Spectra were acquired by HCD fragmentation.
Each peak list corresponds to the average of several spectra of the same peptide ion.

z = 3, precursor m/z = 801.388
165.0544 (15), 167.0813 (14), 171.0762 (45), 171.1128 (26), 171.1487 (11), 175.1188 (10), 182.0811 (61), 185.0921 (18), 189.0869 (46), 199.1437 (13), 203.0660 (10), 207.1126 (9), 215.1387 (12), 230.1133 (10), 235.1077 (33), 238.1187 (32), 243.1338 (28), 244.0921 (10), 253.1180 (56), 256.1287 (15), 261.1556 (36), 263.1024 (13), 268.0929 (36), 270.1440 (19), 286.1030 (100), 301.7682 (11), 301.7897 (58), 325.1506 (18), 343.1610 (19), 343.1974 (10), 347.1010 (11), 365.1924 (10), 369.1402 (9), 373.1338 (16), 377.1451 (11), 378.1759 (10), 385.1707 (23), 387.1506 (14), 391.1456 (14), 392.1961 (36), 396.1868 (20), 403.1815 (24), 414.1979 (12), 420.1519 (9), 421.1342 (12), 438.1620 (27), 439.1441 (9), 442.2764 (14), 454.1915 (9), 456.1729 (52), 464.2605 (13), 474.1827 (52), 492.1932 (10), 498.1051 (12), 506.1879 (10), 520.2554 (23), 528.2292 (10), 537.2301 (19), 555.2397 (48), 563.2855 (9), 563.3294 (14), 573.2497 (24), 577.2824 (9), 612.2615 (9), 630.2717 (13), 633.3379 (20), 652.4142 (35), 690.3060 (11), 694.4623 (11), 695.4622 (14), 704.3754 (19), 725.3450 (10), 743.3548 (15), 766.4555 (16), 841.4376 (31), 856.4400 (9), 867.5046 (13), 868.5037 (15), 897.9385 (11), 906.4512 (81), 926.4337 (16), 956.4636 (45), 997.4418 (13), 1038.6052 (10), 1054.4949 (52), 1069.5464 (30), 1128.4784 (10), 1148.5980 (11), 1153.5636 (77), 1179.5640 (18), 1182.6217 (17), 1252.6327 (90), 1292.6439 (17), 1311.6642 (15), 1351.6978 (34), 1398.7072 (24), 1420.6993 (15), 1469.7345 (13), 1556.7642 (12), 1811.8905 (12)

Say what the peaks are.
b2-H2O = 171.08, b2 = 189.09, internal ASA = 230.11, internal PSA-H2O = 238.12, internal PSA = 256.13, y2 = 261.16, b3-H2O = 286.10, internal PSAS = 343.16, b4-H2O = 373.13, b4 = 391.15, y3 = 392.20, internal DSTV = 403.18, internal PSASA = 414.20, b5-H2O = 474.18, b5 = 492.19, y4 = 520.26, b6-H2O = 573.25, y5 = 633.34, y6 = 704.38, y7 = 841.44, y17-NH3^2+ = 897.94, y17^2+ = 906.45, y8 = 956.46, y9 = 1069.55, y10 = 1182.62, y11 = 1311.66, y12 = 1398.71, y13 = 1469.73, y14 = 1556.76, y17 = 1811.89

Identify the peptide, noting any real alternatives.
* STDSTVPSASASELIDHALQMNK | 0.99

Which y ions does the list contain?
y2, y3, y4, y5, y6, y7, y8, y9, y10, y11, y12, y13, y14 and y17.

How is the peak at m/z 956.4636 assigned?
m/z 956.4636 is y8: the last 8 residues (DHALQMNK), charge 1+.

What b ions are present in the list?
b2, b4 and b5.